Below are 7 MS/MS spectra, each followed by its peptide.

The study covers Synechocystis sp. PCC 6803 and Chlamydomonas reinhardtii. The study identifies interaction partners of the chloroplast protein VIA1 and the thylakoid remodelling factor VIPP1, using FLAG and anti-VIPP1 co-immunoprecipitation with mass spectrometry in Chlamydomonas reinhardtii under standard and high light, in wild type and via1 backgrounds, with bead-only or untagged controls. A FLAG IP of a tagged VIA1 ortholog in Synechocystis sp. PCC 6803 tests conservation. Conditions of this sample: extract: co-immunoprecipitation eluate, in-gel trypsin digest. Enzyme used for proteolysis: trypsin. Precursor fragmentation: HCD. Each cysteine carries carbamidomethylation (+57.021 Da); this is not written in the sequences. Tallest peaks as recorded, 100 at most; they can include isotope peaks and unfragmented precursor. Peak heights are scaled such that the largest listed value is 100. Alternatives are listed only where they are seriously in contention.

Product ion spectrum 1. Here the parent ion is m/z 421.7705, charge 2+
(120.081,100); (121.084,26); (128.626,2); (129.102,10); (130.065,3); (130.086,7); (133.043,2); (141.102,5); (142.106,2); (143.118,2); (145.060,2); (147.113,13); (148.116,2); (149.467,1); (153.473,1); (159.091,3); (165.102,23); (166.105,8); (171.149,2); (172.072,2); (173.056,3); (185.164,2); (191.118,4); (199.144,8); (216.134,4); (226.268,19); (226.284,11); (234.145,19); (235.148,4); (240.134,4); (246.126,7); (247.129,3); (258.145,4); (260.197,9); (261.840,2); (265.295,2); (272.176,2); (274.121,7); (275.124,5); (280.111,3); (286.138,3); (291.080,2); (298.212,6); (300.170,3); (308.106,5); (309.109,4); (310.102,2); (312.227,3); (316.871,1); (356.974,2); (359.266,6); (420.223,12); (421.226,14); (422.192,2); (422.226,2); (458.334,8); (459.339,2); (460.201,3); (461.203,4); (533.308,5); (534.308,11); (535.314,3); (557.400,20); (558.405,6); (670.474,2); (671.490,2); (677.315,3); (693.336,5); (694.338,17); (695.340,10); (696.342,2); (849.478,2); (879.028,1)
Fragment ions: 147.113: y1, 260.197: y2, 359.266: y3, 458.334: y4, 557.400: y5, 173.056: b2, 286.138: b3, 129.102: y1-H2O, 130.086: y1-NH3, 145.060: a2, 258.145: a3, 148.116: y1 isotope, 459.339: y4 isotope, 558.405: y5 isotope
Best hit: DGIVVVIK
Assignment confidence: 99%
Runners-up: -
Modifications: none | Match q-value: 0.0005 | Protein: Glucose-1-phosphate adenylyltransferase (STA6, Q9LLL6) | Protein's organism: Chlamydomonas reinhardtii

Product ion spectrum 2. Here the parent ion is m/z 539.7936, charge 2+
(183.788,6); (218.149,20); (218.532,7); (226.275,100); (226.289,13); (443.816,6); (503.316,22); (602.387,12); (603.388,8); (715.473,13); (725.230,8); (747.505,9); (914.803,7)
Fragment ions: 218.149: y2, 503.316: y5, 602.387: y6, 715.473: y7, 603.388: y6 isotope
Best hit: M(+15.99)SELVVSVAK
Assignment confidence: 90%
Runners-up: -
Modifications: oxidation on M1 | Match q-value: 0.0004 | Protein: E1 ubiquitin-activating enzyme (CHLRE_09g386400v5, A8J1C1) | Protein's organism: Chlamydomonas reinhardtii

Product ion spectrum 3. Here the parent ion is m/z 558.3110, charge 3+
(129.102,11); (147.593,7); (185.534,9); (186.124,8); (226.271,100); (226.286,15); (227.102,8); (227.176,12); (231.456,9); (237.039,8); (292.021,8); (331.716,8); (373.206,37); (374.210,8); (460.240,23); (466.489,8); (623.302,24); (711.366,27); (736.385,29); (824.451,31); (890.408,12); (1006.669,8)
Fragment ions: 373.206: y3, 460.240: y4, 623.302: y5, 736.385: y6, 711.366: b7, 824.451: b8, 129.102: y1-H2O, 186.124: int(GK), 227.102: int(PE), 227.176: int(II), 374.210: y3 isotope
Best hit: ALGKDPEIILYSPEK
Assignment confidence: 90%
Runners-up: -
Modifications: none | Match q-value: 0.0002

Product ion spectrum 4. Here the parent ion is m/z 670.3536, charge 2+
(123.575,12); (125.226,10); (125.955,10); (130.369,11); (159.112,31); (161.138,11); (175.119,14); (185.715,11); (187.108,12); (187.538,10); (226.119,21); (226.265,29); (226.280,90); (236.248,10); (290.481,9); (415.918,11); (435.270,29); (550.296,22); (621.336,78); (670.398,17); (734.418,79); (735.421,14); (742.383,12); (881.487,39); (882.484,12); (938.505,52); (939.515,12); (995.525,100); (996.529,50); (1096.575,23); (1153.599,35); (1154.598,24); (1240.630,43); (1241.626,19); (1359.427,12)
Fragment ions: 175.119: y1, 435.270: y3, 550.296: y4, 621.336: y5, 734.418: y6, 881.487: y7, 938.505: y8, 995.525: y9, 1096.575: y10, 1153.599: y11, 1240.630: y12, 187.108: b2, 226.119: b3-H2O, 159.112: a2, 735.421: y6 isotope, 882.484: y7 isotope, 939.515: y8 isotope, 996.529: y9 isotope, 1154.598: y11 isotope, 1241.626: y12 isotope
Best hit: VSGTGGFLADFLR
Assignment confidence: 99%
Runners-up: -
Modifications: none | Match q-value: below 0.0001 | Protein: Uncharacterized protein (CHLRE_03g165950v5, A8IFD3) | Protein's organism: Chlamydomonas reinhardtii

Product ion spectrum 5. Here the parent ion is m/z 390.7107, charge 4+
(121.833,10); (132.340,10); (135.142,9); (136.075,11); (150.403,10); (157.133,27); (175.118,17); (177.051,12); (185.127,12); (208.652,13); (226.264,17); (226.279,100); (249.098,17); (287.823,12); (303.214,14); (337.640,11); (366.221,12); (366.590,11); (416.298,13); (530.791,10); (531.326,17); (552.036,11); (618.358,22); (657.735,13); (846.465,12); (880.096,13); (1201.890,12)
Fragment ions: 175.118: y1, 303.214: y2, 416.298: y3, 208.652: y3++, 531.326: y4, 618.358: y5, 366.221: y6++, 846.465: y7, 185.127: b2, 157.133: a2, 136.075: imm Y
Best hit: ALQHYTDLSDIKR
Assignment confidence: 99%
Runners-up: -
Modifications: none | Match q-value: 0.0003 | Protein: Clathrin heavy chain (CHLRE_02g101400v5, A0A2K3E2B8) | Protein's organism: Chlamydomonas reinhardtii

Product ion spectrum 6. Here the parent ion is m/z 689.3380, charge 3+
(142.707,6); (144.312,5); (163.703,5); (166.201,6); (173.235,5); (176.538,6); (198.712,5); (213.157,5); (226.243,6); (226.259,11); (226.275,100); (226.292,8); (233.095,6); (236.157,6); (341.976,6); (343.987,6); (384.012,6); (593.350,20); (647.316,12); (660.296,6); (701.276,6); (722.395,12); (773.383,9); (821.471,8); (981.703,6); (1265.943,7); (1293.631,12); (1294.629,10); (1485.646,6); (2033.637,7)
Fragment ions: 593.350: y5, 722.395: y6, 821.471: y7, 1293.631: y11, 647.316: y11++, 660.296: b6, 773.383: b7, 701.276: int(PMDEVE), 1294.629: y11 isotope
Best hit: M(+15.99)LGDLNLPMDEVEPALHR
Assignment confidence: 90%
Runners-up: -
Modifications: oxidation on M1 | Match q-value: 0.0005 | Protein: Uncharacterized protein (CHLRE_02g088050v5, A0A2K3E136) | Protein's organism: Chlamydomonas reinhardtii

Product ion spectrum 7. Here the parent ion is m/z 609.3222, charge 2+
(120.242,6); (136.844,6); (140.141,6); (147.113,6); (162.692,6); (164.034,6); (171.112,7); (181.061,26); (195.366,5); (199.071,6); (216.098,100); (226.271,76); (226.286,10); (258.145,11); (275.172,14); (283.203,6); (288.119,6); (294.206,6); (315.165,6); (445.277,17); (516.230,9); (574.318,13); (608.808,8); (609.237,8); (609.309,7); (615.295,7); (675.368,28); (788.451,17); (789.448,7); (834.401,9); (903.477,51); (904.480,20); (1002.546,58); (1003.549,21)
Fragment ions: 147.113: y1, 275.172: y2, 445.277: y4, 574.318: y5, 675.368: y6, 788.451: y7, 903.477: y8, 1002.546: y9, 216.098: b2, 315.165: b3, 258.145: y2-NH3, 199.071: b2-NH3, 171.112: int(GI), 288.119: int(TEG), 789.448: y7 isotope, 904.480: y8 isotope, 1003.549: y9 isotope
Best hit: SQVDITEGIQK
Assignment confidence: 99%
Runners-up: -
Modifications: none | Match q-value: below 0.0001 | Protein: 60S ribosomal export protein NMD3 (CHLRE_15g640250v5, A0A2K3CWM0) | Protein's organism: Chlamydomonas reinhardtii